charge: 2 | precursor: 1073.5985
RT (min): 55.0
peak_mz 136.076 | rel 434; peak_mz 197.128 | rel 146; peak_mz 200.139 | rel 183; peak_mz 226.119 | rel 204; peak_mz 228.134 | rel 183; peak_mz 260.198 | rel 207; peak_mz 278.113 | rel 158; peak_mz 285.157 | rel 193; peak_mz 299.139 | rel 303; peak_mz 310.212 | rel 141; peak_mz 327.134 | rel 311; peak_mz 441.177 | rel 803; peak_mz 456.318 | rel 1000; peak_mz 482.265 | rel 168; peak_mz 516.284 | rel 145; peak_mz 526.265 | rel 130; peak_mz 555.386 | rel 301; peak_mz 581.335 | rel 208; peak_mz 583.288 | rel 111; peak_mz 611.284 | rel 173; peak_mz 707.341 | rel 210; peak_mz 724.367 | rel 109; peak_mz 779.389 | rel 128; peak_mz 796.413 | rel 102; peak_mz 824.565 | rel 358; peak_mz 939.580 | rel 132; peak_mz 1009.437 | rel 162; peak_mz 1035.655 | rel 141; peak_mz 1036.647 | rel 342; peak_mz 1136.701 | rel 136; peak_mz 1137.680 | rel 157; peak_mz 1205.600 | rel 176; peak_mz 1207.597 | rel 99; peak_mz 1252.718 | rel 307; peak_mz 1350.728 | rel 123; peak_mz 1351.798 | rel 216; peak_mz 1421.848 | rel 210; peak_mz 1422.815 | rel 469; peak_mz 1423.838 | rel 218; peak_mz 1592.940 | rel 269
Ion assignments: y2 = 260.198, y4 = 456.318, y5 = 555.386, y8 = 824.565, y9 = 939.580, y10 = 1036.647, y11 = 1137.680, y12 = 1252.718, y13 = 1351.798, y14 = 1422.815, y16 = 1592.940, b2 = 327.134, b3 = 441.177, b5 = 611.284, b6 = 724.367, b11 = 1207.597, b6-NH3 = 707.341, a2 = 299.139, a5 = 583.288, int. VP = 197.128, int. NI-CO = 200.139, int. NI = 228.134, int. YN = 278.113, int. NIG = 285.157, int. PVI = 310.212, immonium Y = 136.076
Best candidate: YYNIGIAVDTPN[+0.9840]GLVVPVIK
Match confidence: 90%
PTMs: deamidation on N12 | Theoretical neutral mass: 2145.1722 Da | Mass error: +4.8 ppm | Matched intensity: 76% | Bonds covered: 14 of 19

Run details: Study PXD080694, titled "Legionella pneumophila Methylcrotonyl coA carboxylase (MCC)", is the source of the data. The study's record names Legionella pneumophila subsp. pneumophila and Legionella pneumophila subsp. pneumophila str. Philadelphia 1. Recorded for this sample: strain: Philadelphia 1 (ATCC 33152); extract: StrepXT affinity purification, SDS-PAGE gel band. Digested with trypsin. These spectra were measured on Orbitrap Exploris 240.